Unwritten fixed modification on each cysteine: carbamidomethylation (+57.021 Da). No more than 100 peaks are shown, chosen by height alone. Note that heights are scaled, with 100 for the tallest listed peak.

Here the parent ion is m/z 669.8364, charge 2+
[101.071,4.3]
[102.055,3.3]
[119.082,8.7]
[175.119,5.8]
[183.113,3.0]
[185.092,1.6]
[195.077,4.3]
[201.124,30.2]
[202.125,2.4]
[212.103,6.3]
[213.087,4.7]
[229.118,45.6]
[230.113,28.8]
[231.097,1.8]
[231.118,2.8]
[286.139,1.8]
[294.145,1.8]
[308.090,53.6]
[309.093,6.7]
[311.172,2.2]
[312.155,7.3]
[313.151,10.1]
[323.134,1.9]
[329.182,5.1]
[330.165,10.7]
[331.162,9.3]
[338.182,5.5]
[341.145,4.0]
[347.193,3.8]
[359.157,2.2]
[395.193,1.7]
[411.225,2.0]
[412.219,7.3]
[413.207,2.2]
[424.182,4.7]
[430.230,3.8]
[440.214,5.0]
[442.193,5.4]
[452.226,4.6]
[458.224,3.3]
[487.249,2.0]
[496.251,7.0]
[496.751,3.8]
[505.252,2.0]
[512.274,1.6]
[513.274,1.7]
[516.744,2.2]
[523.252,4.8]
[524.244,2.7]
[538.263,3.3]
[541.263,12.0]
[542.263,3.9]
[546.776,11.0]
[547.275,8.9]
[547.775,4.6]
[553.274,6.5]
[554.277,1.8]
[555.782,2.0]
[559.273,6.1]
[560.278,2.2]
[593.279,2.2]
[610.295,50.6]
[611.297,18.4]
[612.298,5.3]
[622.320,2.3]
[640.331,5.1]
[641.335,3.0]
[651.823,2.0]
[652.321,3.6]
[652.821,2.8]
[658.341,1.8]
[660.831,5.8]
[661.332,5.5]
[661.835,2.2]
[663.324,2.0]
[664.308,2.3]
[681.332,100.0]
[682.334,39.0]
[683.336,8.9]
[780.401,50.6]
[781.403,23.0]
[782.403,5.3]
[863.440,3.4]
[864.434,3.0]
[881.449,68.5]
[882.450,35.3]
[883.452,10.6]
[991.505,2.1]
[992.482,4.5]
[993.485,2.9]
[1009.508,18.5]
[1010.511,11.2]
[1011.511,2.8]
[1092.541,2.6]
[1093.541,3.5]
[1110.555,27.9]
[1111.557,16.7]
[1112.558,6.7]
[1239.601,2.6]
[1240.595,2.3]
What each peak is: 175.119 is y1+ | 338.182 is y2+ | 452.226 is y3+ | 553.274 is y4+ | 610.295 is y5+ | 681.332 is y6+ | 780.401 is y7+ | 881.449 is y8+ | 1009.508 is y9+ | 505.252 is y9++ | 1110.555 is y10+ | 555.782 is y10++ | 1239.601 is y11+ | 229.118 is b2+ | 330.165 is b3+ | 458.224 is b4+ | 559.273 is b5+ | 658.341 is b6+ | 663.324 is y6-H2O+ | 664.308 is y6-NH3+ | 863.440 is y8-H2O+ | 991.505 is y9-H2O+ | 992.482 is y9-NH3+ | 496.251 is y9-H2O++ | 1092.541 is y10-H2O+ | 546.776 is y10-H2O++ | 312.155 is b3-H2O+ | 440.214 is b4-H2O+ | 541.263 is b5-H2O+ | 640.331 is b6-H2O+ | 201.124 is a2+ | 430.230 is a4+ | 660.831 is precursor-H2O++ | 212.103 is int(TQ-H2O) | 213.087 is int(ET-H2O) | 230.113 is int(TQ) | 231.097 is int(ET) | 311.172 is int(QTV-H2O) | 313.151 is int(TQT-H2O) | 329.182 is int(QTV) | 331.162 is int(TQT) | 341.145 is int(ETQ-H2O) | 359.157 is int(ETQ) | 101.071 is Q immonium | 102.055 is E immonium | 202.125 is a2+ isotope | 231.118 is int(TQ) isotope | 496.751 is y9-H2O++ isotope | 542.263 is b5-H2O+ isotope | 547.275 is y10-H2O++ isotope | 547.775 is y10-H2O++ 2nd isotope | 554.277 is y4+ isotope | 560.278 is b5+ isotope | 611.297 is y5+ isotope | 612.298 is y5+ 2nd isotope | 641.335 is b6-H2O+ isotope | 661.332 is precursor-H2O++ isotope | 661.835 is precursor-H2O++ 2nd isotope | 682.334 is y6+ isotope | 683.336 is y6+ 2nd isotope | 781.403 is y7+ isotope | 782.403 is y7+ 2nd isotope | 882.450 is y8+ isotope | 883.452 is y8+ 2nd isotope | 993.485 is y9-NH3+ isotope | 1010.511 is y9+ isotope | 1011.511 is y9+ 2nd isotope | 1111.557 is y10+ isotope | 1112.558 is y10+ 2nd isotope | 1240.595 is y11+ isotope
Sequence: VETQTVAGTNYR (near certain, 99%)
Calculated monoisotopic mass: 1337.6575 Da; Explained intensity: 85%; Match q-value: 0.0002; Protein match: Salivary cystatin-L2 (IscW_ISCW018602, B7PKZ1); Location: 67-78; Residues the ladder does not order: none

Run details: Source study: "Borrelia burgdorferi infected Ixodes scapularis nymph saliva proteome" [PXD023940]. Experimental condition: organism: Ixodes scapularis; material: saliva. Digestion protease: trypsin. Spectra from Q Exactive.